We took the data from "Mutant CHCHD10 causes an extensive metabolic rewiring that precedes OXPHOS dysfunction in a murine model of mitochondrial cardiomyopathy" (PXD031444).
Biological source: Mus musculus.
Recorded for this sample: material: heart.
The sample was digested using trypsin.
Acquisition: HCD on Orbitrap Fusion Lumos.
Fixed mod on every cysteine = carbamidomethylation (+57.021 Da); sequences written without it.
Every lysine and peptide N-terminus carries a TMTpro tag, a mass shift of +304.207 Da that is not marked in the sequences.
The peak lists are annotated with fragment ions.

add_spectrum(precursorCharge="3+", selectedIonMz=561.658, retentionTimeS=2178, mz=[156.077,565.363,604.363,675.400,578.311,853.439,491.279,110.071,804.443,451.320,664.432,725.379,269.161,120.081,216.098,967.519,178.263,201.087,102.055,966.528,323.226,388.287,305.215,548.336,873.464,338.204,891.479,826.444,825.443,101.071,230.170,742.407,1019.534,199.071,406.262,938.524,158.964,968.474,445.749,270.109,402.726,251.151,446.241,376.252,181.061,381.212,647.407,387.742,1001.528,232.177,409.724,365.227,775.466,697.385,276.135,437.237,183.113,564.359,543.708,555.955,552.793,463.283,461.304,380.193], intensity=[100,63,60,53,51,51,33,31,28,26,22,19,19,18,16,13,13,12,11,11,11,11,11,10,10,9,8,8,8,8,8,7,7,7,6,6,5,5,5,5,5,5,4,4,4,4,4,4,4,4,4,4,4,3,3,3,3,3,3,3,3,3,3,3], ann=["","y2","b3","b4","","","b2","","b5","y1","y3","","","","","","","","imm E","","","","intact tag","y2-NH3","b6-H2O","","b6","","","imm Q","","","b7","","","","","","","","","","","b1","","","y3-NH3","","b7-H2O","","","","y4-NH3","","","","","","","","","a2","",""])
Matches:
- ADIAESQVNK - 99%
Monoisotopic mass: 1681.9496 Da
Intensity explained: 41%
Bond coverage: 9 of 9
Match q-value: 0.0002
Observed mass: 1681.952 Da